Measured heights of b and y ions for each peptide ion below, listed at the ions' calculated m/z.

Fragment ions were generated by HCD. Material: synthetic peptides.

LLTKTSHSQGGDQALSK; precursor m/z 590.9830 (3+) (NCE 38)
m_z=147.113 | int=384 | ion=y(1)
m_z=227.175 | int=495 | ion=b(2)
m_z=234.145 | int=999 | ion=y(2)
m_z=328.223 | int=71 | ion=b(3)
m_z=347.229 | int=299 | ion=y(3)
m_z=391.232 | int=30 | ion=b(7)++
m_z=418.266 | int=170 | ion=y(4)
m_z=434.748 | int=11 | ion=b(8)++
m_z=498.777 | int=14 | ion=b(9)++
m_z=527.288 | int=235 | ion=b(10)++
m_z=546.325 | int=185 | ion=y(5)
m_z=557.366 | int=29 | ion=b(5)
m_z=564.276 | int=284 | ion=y(11)++
m_z=607.792 | int=82 | ion=y(12)++
m_z=613.312 | int=205 | ion=b(12)++
m_z=658.315 | int=231 | ion=y(13)++
m_z=661.352 | int=54 | ion=y(6)
m_z=677.341 | int=135 | ion=b(13)++
m_z=712.860 | int=54 | ion=b(14)++
m_z=718.373 | int=92 | ion=y(7)
m_z=722.363 | int=146 | ion=y(14)++
m_z=772.887 | int=285 | ion=y(15)++
m_z=775.394 | int=465 | ion=y(8)
m_z=781.457 | int=44 | ion=b(7)
m_z=829.429 | int=61 | ion=y(16)++
m_z=903.453 | int=73 | ion=y(9)
m_z=990.485 | int=328 | ion=y(10)
m_z=1127.544 | int=151 | ion=y(11)
m_z=1214.576 | int=69 | ion=y(12)
m_z=1225.617 | int=13 | ion=b(12)
m_z=1315.624 | int=60 | ion=y(13)
m_z=1424.713 | int=10 | ion=b(14)

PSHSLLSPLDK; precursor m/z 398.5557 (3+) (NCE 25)
m_z=147.113 | int=108 | ion=y(1)
m_z=185.092 | int=40 | ion=b(2)
m_z=205.095 | int=108 | ion=b(4)++
m_z=236.642 | int=429 | ion=y(4)++
m_z=261.637 | int=239 | ion=b(5)++
m_z=262.140 | int=277 | ion=y(2)
m_z=280.158 | int=235 | ion=y(5)++
m_z=318.179 | int=179 | ion=b(6)++
m_z=322.151 | int=76 | ion=b(3)
m_z=361.695 | int=226 | ion=b(7)++
m_z=375.224 | int=160 | ion=y(3)
m_z=409.183 | int=327 | ion=b(4)
m_z=410.222 | int=41 | ion=b(8)++
m_z=472.277 | int=999 | ion=y(4)
m_z=522.267 | int=485 | ion=b(5)
m_z=524.277 | int=55 | ion=b(10)++
m_z=548.803 | int=101 | ion=y(10)++
m_z=559.309 | int=854 | ion=y(5)
m_z=635.351 | int=158 | ion=b(6)
m_z=672.393 | int=484 | ion=y(6)
m_z=722.383 | int=83 | ion=b(7)
m_z=785.477 | int=47 | ion=y(7)

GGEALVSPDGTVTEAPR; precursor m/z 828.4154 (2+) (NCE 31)
m_z=115.050 | int=33 | ion=b(2)
m_z=175.119 | int=48 | ion=y(1)
m_z=244.093 | int=203 | ion=b(3)
m_z=272.172 | int=139 | ion=y(2)
m_z=315.130 | int=368 | ion=b(4)
m_z=343.209 | int=94 | ion=y(3)
m_z=428.214 | int=357 | ion=b(5)
m_z=472.251 | int=29 | ion=y(4)
m_z=521.762 | int=93 | ion=y(10)++
m_z=527.282 | int=128 | ion=b(6)
m_z=565.278 | int=44 | ion=y(11)++
m_z=573.299 | int=67 | ion=y(5)
m_z=614.314 | int=83 | ion=b(7)
m_z=672.367 | int=33 | ion=y(6)
m_z=773.415 | int=23 | ion=y(7)
m_z=830.437 | int=224 | ion=y(8)
m_z=945.464 | int=66 | ion=y(9)
m_z=1042.516 | int=783 | ion=y(10)
m_z=1129.548 | int=999 | ion=y(11)
m_z=1228.617 | int=435 | ion=y(12)
m_z=1341.701 | int=51 | ion=y(13)

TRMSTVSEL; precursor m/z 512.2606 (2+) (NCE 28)
m_z=132.102 | int=603 | ion=y(1)
m_z=258.156 | int=25 | ion=b(2)
m_z=261.145 | int=55 | ion=y(2)
m_z=338.676 | int=14 | ion=b(6)++
m_z=348.177 | int=72 | ion=y(3)
m_z=382.192 | int=303 | ion=b(7)++
m_z=389.197 | int=12 | ion=b(3)
m_z=446.713 | int=199 | ion=b(8)++
m_z=476.229 | int=30 | ion=b(4)
m_z=548.293 | int=12 | ion=y(5)
m_z=577.276 | int=192 | ion=b(5)
m_z=676.345 | int=543 | ion=b(6)
m_z=763.377 | int=819 | ion=b(7)
m_z=892.419 | int=999 | ion=b(8)

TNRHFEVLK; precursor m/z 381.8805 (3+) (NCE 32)
m_z=147.113 | int=363 | ion=y(1)
m_z=186.603 | int=2 | ion=b(3)++
m_z=216.098 | int=21 | ion=b(2)
m_z=255.133 | int=114 | ion=b(4)++
m_z=260.197 | int=196 | ion=y(2)
m_z=318.192 | int=11 | ion=y(5)++
m_z=328.667 | int=311 | ion=b(5)++
m_z=359.265 | int=69 | ion=y(3)
m_z=372.199 | int=203 | ion=b(3)
m_z=386.721 | int=13 | ion=y(6)++
m_z=393.188 | int=999 | ion=b(6)++
m_z=442.722 | int=141 | ion=b(7)++
m_z=464.772 | int=12 | ion=y(7)++
m_z=488.308 | int=57 | ion=y(4)
m_z=499.264 | int=8 | ion=b(8)++
m_z=509.258 | int=299 | ion=b(4)
m_z=521.793 | int=26 | ion=y(8)++
m_z=635.376 | int=23 | ion=y(5)
m_z=656.326 | int=50 | ion=b(5)
m_z=772.435 | int=4 | ion=y(6)
m_z=785.369 | int=220 | ion=b(6)
m_z=884.437 | int=45 | ion=b(7)

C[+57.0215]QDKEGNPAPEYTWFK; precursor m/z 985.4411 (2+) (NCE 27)
m_z=147.113 | int=68 | ion=y(1)
m_z=289.096 | int=223 | ion=b(2)
m_z=294.181 | int=245 | ion=y(2)
m_z=404.123 | int=169 | ion=b(3)
m_z=480.261 | int=191 | ion=y(3)
m_z=532.218 | int=116 | ion=b(4)
m_z=581.308 | int=187 | ion=y(4)
m_z=661.261 | int=282 | ion=b(5)
m_z=695.291 | int=57 | ion=b(12)++
m_z=718.282 | int=92 | ion=b(6)
m_z=744.372 | int=155 | ion=y(5)
m_z=745.814 | int=139 | ion=b(13)++
m_z=783.883 | int=193 | ion=y(13)++
m_z=832.325 | int=487 | ion=b(7)
m_z=841.396 | int=95 | ion=y(14)++
m_z=970.467 | int=722 | ion=y(7)
m_z=1000.415 | int=398 | ion=b(9)
m_z=1138.557 | int=999 | ion=y(9)
m_z=1226.511 | int=84 | ion=b(11)
m_z=1309.621 | int=364 | ion=y(11)
m_z=1438.664 | int=238 | ion=y(12)
m_z=1490.622 | int=113 | ion=b(13)
m_z=1676.701 | int=77 | ion=b(14)

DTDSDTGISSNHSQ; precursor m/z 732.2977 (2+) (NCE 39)
m_z=147.076 | int=77 | ion=y(1)
m_z=217.082 | int=999 | ion=b(2)
m_z=234.108 | int=196 | ion=y(2)
m_z=332.109 | int=283 | ion=b(3)
m_z=371.167 | int=789 | ion=y(3)
m_z=419.141 | int=242 | ion=b(4)
m_z=485.210 | int=264 | ion=y(4)
m_z=534.168 | int=38 | ion=b(5)
m_z=572.242 | int=219 | ion=y(5)
m_z=635.216 | int=25 | ion=b(6)
m_z=659.263 | int=679 | ion=b(13)++
m_z=659.274 | int=679 | ion=y(6)
m_z=692.237 | int=46 | ion=b(7)
m_z=772.358 | int=100 | ion=y(7)
m_z=829.380 | int=252 | ion=y(8)
m_z=930.428 | int=145 | ion=y(9)
m_z=1045.454 | int=61 | ion=y(10)
m_z=1132.487 | int=39 | ion=y(11)
m_z=1230.487 | int=11 | ion=b(12)
m_z=1247.513 | int=15 | ion=y(12)

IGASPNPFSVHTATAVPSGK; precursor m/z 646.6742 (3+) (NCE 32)
m_z=147.113 | int=379 | ion=y(1)
m_z=171.113 | int=388 | ion=b(2)
m_z=204.134 | int=89 | ion=y(2)
m_z=242.150 | int=236 | ion=b(3)
m_z=291.166 | int=83 | ion=y(3)
m_z=329.182 | int=138 | ion=b(4)
m_z=388.219 | int=999 | ion=y(4)
m_z=540.278 | int=79 | ion=b(6)
m_z=640.325 | int=139 | ion=b(13)++
m_z=659.372 | int=68 | ion=y(7)
m_z=699.872 | int=417 | ion=y(14)++
m_z=730.409 | int=120 | ion=y(8)
m_z=805.420 | int=367 | ion=y(16)++
m_z=831.457 | int=211 | ion=y(9)
m_z=848.936 | int=70 | ion=y(17)++
m_z=912.966 | int=202 | ion=y(19)++
m_z=968.516 | int=200 | ion=y(10)
m_z=1398.738 | int=117 | ion=y(14)

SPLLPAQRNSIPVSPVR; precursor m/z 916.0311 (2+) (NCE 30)
m_z=175.119 | int=999 | ion=y(1)
m_z=185.092 | int=171 | ion=b(2)
m_z=298.176 | int=884 | ion=b(3)
m_z=371.240 | int=592 | ion=y(3)
m_z=411.260 | int=378 | ion=b(4)
m_z=458.272 | int=126 | ion=y(4)
m_z=654.393 | int=453 | ion=y(6)
m_z=710.905 | int=379 | ion=y(13)++
m_z=767.477 | int=218 | ion=y(7)
m_z=823.989 | int=105 | ion=y(15)++
m_z=854.509 | int=85 | ion=y(8)
m_z=872.515 | int=88 | ion=y(16)++
m_z=977.553 | int=70 | ion=b(9)
m_z=1373.790 | int=105 | ion=b(13)
m_z=1420.802 | int=84 | ion=y(13)
m_z=1656.943 | int=144 | ion=b(16)

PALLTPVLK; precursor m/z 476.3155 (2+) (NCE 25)
m_z=147.113 | int=155 | ion=y(1)
m_z=169.097 | int=862 | ion=b(2)
m_z=260.197 | int=98 | ion=y(2)
m_z=282.181 | int=416 | ion=b(3)
m_z=392.271 | int=14 | ion=y(7)++
m_z=395.265 | int=120 | ion=b(4)
m_z=456.318 | int=224 | ion=y(4)
m_z=496.313 | int=98 | ion=b(5)
m_z=557.366 | int=374 | ion=y(5)
m_z=670.450 | int=510 | ion=y(6)
m_z=692.434 | int=84 | ion=b(7)
m_z=783.534 | int=999 | ion=y(7)
m_z=805.518 | int=50 | ion=b(8)
m_z=854.571 | int=509 | ion=y(8)

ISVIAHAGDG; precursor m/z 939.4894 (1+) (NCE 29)
m_z=191.066 | int=12 | ion=y(2)
m_z=201.123 | int=31 | ion=b(2)
m_z=300.192 | int=148 | ion=b(3)
m_z=319.125 | int=33 | ion=y(4)
m_z=413.276 | int=78 | ion=b(4)
m_z=456.184 | int=999 | ion=y(5)
m_z=484.313 | int=108 | ion=b(5)
m_z=527.221 | int=554 | ion=y(6)
m_z=621.372 | int=607 | ion=b(6)
m_z=640.305 | int=185 | ion=y(7)
m_z=692.409 | int=685 | ion=b(7)
m_z=739.373 | int=65 | ion=y(8)
m_z=749.430 | int=133 | ion=b(8)
m_z=826.405 | int=53 | ion=y(9)
m_z=864.457 | int=297 | ion=b(9)